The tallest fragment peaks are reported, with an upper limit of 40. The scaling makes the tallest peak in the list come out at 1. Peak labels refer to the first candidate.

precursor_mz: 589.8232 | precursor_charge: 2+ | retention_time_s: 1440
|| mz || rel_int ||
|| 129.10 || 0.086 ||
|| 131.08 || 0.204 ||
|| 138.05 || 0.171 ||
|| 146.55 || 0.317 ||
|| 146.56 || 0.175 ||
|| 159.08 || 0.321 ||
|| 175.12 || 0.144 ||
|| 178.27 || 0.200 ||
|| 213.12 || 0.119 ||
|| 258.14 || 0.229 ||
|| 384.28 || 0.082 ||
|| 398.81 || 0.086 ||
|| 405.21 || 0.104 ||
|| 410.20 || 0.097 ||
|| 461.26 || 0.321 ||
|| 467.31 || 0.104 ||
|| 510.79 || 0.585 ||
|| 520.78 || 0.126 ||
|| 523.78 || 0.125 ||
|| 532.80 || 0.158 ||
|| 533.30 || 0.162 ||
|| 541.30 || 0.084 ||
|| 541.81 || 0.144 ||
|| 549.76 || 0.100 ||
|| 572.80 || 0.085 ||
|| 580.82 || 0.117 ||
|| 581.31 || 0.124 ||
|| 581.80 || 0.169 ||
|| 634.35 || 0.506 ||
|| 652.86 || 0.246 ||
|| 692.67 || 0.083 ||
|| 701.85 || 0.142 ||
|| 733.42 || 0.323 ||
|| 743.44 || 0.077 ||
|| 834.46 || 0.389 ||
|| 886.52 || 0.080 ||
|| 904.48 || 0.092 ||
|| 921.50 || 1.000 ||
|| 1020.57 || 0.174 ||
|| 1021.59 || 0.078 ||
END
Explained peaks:
  175.12 y1
  405.21 y3
  533.30 y4
  634.35 y5
  733.42 y6
  834.46 y7
  921.50 y8
  461.26 y8^2+
  1020.57 y9
  510.79 y9^2+
  159.08 b2
  258.14 b3
  904.48 y8-17
  131.08 a2
  580.82 precursor-18^2+
  581.31 precursor-17^2+
Peptide matches: {"SAVSTVTKTER": "very strong, 99%"}
Modifications: none
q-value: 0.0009
Residues the ladder does not order: S1-A2, T9-E10

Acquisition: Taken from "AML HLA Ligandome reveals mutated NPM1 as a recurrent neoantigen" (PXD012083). The material is from Homo sapiens. The sample: clinical group: acute myeloid leukemia; extract: HLA-bound peptides (immunoprecipitation). Proteolytic digestion was not part of the sample preparation. Fragmentation method: HCD.